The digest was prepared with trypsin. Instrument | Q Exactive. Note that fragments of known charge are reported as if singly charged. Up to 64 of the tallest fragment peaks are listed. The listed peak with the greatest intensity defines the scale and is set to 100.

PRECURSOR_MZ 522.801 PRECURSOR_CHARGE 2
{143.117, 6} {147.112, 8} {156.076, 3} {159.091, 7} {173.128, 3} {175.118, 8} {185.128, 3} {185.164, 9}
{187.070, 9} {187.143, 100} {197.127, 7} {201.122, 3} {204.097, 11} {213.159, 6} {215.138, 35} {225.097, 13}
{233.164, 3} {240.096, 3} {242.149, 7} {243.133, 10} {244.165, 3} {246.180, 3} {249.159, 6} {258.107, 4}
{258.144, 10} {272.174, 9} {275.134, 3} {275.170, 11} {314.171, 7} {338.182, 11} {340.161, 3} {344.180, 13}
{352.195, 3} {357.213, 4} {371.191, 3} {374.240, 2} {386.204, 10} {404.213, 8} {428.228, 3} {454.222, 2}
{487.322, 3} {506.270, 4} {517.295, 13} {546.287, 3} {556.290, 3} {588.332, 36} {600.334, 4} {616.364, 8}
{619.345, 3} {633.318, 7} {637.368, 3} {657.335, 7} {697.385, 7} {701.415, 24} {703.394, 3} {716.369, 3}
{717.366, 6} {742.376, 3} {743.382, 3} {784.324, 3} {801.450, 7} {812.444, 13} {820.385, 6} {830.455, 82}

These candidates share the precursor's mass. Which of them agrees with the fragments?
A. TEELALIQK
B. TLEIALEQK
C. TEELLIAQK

B.

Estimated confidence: almost certain, 99%
Assignments:
147.112 y(1)
185.128 IA internal
187.143 a(2)
197.127 b(2)-H2O
215.138 b(2)
240.096 EQ-H2O internal
243.133 LE internal
258.107 EQ internal
258.144 y(2)-NH3
275.170 y(2)
314.171 EIA internal
344.180 b(3)
371.191 LEQ internal
386.204 y(3)-H2O
404.213 y(3)
517.295 y(4)
588.332 y(5)
701.415 y(6)
812.444 y(7)-H2O
830.455 y(7)